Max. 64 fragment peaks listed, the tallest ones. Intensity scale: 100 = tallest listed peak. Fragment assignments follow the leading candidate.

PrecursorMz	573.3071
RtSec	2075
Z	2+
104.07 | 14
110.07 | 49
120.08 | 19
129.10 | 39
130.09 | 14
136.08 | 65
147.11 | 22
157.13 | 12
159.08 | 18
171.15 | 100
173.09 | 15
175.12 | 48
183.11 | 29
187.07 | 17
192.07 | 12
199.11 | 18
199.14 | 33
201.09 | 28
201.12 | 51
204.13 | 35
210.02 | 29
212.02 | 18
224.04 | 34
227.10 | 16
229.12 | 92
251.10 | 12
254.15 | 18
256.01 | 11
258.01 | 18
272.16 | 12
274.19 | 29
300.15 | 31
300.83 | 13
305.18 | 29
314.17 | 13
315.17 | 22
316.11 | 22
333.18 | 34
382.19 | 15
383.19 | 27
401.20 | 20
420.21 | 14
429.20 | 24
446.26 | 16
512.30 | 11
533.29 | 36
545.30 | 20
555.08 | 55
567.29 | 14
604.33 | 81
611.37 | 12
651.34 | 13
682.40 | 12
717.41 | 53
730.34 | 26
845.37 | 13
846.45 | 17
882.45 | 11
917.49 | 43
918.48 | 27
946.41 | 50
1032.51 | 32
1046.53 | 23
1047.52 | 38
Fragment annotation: 147.11 y1; 204.13 y2; 333.18 y3; 446.26 y4; 533.29 y5; 604.33 y6; 717.41 y7; 846.45 y8; 917.49 y9; 1032.51 y10; 229.12 b2; 300.15 b3; 429.20 b4; 129.10 y1-H2O; 130.09 y1-NH3; 315.17 y3-H2O; 201.12 a2; 272.16 a3; 401.20 a4; 316.11 internal-DAE
Possible sequences:
1. LDAEIASIEGK [99%]
Modified residues: none
Monoisotopic mass: 1144.5976 Da
Error: +1.8 ppm
Matched intensity: 39%
Stretches of unproven order: none
Probably mixed in: VVTDYFDSAK (2+, m/z 572.78): 199.14 b2; 305.18 y3; 420.21 y4; 730.34 y6; 845.37 y7; 946.41 y8

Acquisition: Peptides were produced with trypsin as the protease. Instrument for these spectra: Q Exactive HF.